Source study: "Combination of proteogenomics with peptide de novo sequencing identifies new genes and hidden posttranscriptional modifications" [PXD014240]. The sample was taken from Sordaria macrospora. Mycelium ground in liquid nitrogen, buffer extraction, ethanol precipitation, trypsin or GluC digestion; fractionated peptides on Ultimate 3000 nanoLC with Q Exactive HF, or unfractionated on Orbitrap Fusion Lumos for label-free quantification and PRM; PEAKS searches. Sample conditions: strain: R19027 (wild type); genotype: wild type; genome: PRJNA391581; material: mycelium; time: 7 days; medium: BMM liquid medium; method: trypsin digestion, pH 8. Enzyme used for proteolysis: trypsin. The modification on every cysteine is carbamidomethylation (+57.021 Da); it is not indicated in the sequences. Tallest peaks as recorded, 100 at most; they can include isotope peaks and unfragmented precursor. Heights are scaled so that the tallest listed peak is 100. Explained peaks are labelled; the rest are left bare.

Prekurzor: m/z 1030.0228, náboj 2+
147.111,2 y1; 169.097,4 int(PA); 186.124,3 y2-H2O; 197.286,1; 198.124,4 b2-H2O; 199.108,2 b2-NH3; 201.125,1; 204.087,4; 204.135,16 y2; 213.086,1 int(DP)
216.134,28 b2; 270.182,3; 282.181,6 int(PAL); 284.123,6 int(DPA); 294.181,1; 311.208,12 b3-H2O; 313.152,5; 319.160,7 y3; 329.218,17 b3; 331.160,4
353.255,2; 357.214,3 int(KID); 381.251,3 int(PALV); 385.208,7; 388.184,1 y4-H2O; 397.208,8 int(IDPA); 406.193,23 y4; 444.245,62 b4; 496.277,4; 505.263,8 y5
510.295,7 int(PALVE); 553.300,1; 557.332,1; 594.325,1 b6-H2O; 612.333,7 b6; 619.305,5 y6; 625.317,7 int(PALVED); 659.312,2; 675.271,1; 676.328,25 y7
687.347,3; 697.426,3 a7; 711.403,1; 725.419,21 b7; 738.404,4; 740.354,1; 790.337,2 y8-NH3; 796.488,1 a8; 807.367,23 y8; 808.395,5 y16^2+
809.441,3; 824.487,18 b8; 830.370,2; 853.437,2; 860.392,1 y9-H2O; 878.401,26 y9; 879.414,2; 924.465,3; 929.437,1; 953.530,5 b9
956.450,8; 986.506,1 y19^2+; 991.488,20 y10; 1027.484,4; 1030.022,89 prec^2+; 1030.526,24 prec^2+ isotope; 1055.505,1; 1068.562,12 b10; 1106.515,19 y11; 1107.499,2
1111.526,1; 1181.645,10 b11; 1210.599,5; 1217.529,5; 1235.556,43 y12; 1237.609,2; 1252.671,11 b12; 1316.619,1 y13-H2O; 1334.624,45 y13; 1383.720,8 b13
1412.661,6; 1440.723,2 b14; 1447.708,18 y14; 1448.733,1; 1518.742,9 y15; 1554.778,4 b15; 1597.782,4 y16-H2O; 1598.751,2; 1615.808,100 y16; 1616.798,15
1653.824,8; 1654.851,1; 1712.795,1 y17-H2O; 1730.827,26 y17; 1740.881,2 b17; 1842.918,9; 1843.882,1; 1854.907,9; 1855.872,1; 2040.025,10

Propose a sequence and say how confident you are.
{"SKIDPALVEDIAMGNVSDGK": "99%"}

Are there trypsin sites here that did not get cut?
Total missed: 1 (after K2).

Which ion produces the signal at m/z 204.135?
The signal at m/z 204.135 corresponds to y2, namely the last 2 residues (GK), charge 1+.